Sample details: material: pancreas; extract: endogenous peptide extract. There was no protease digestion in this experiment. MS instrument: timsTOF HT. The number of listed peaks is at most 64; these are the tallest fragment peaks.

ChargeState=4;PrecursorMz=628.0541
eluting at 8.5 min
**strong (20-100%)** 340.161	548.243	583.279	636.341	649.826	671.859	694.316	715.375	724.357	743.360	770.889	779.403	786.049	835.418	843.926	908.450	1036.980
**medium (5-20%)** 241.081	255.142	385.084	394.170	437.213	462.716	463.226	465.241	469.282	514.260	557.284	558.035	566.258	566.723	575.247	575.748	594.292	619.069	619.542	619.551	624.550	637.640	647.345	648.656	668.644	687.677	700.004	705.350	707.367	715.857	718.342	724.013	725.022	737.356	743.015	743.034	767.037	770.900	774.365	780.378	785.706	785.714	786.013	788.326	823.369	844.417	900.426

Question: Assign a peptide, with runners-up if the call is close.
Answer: GPGAGPEQEEQSAGQKRPSKNDEL 95%

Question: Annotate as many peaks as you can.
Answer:
715.375	y13²⁺
779.403	y14²⁺
636.341	y11²⁺
671.859	y12²⁺
694.316	b8
843.926	y15²⁺
340.161	b5
770.889	y14-NH3²⁺
908.450	y16²⁺
548.243	b7-H2O
786.049	y22³⁺ iso1
835.418	y15-NH3²⁺
566.258	b7
823.369	b9
743.015	y20³⁺
705.350	y6
724.013	y19³⁺
437.213	b6
785.714	y22³⁺
648.656	y17³⁺

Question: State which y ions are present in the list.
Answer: y6, y11, y12, y13, y14, y15, y16, y17, y19, y20 and y22.